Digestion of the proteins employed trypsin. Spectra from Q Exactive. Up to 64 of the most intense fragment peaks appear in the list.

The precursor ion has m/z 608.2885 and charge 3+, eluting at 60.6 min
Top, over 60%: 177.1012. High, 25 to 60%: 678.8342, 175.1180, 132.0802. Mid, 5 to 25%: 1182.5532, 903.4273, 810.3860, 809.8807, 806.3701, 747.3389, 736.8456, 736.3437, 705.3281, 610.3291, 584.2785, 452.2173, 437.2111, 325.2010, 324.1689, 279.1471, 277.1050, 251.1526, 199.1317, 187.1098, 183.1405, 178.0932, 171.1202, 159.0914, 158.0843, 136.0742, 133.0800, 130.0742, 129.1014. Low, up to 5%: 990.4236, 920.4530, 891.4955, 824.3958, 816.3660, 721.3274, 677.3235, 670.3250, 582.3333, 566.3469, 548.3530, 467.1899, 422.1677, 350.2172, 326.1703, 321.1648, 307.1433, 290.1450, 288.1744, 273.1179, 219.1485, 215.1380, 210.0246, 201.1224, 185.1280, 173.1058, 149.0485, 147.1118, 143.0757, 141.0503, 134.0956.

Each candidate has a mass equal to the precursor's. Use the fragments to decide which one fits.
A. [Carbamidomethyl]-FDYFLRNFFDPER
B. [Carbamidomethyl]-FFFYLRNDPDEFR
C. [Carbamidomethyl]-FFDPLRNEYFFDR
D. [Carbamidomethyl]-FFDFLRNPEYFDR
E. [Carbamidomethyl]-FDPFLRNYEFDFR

Answer: C, [Carbamidomethyl]-FFDPLRNEYFFDR.

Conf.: good, 90%
Peak annotations: 175.12 [y1+] | 290.15 [y2+] | 437.21 [y3+] | 584.28 [y4+] | 747.34 [y5+] | 990.42 [y7+] | 678.83 [y10++] | 736.34 [y11++] | 809.88 [y12++] | 467.19 [b3+] | 677.32 [b5+] | 273.12 [y2-NH3+] | 670.33 [y10-NH3++] | 177.10 [a1+] | 324.17 [a2+] | 326.17 [internal-DPL] | 610.33 [internal-PLRNE] | 136.07 [immonium Y] | 736.85 [y11++ 13C] | 810.39 [y12++ 13C]